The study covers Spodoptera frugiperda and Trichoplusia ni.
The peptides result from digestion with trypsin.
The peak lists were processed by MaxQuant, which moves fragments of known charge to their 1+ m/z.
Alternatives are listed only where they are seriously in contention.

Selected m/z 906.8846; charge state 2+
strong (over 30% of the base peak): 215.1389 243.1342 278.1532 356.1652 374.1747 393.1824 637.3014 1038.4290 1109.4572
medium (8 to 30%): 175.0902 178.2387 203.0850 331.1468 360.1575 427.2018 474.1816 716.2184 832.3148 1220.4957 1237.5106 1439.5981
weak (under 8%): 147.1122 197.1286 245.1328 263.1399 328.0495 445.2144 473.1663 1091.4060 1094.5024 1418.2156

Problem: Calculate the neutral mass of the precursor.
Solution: From (m/z − 1.00728) × 2 we get 1811.755 Da.

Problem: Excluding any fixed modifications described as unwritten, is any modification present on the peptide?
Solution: Yes, namely deamidation on N14.

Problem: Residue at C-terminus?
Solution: K (lysine).

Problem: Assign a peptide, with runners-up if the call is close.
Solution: ELMAMQAGNDDPFN(deam)MK
Estimated confidence: 99%
Close rivals: n/a

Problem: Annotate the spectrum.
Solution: 147.1122 y1 | 175.0902 internal MA-28 | 203.0850 internal MA | 215.1389 a2 | 243.1342 b2 | 245.1328 internal LM | 278.1532 y2 | 356.1652 b3-18 | 360.1575 internal DPF | 374.1747 b3 | 393.1824 y3 | 427.2018 b4-18 | 445.2144 b4 | 637.3014 y5 | 1038.4290 y9 | 1109.4572 y10 | 1220.4957 y11-17 | 1237.5106 y11 | 1439.5981 y13

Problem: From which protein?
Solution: Cytochrome c oxidase subunit 5B, mitochondrial-like (LOC113494338, A0A7E5VJR7, Trichoplusia ni), residues 45 to 60 (other genes whose proteins hold it: 1).

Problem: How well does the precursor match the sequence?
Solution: With a calculated m/z of 906.8837, the error comes to +1.0 ppm.

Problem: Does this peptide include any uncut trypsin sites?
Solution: It has none.

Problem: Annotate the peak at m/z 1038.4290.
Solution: That peak, m/z 1038.4290, is y9: the last 9 residues (GNDDPFNMK), charge 1+.